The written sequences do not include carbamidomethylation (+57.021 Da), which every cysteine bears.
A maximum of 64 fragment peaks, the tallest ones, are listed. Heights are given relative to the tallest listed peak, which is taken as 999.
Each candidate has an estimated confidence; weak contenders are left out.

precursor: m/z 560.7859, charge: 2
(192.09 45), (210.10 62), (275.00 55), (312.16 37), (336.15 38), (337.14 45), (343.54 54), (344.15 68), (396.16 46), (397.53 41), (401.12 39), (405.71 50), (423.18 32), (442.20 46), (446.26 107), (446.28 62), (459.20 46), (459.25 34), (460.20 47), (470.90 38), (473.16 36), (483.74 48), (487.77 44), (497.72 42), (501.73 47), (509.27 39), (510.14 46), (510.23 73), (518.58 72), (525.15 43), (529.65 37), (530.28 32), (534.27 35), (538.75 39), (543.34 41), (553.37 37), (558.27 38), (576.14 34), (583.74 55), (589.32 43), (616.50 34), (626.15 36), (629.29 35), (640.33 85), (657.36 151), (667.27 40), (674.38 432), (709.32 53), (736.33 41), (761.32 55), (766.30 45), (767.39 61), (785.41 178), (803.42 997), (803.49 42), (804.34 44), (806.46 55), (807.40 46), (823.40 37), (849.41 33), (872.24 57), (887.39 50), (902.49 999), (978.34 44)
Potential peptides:
1) M[+15.9949]AVERELEK | medium, 80%
Fragment annotation: 657.36 is y_5-NH3 | 674.38 is y_5 | 785.41 is y_6-H2O | 803.42 is y_6 | 902.49 is y_7

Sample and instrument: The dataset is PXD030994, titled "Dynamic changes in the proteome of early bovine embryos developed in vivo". Taxonomy: Bos taurus. Conditions of this sample: strain: Holstein (donor dams); material: pooled embryos; setting: developed in vivo; time: 8-12 cell stage. Cleavage enzyme: trypsin. For these measurements the instrument was timsTOF Pro.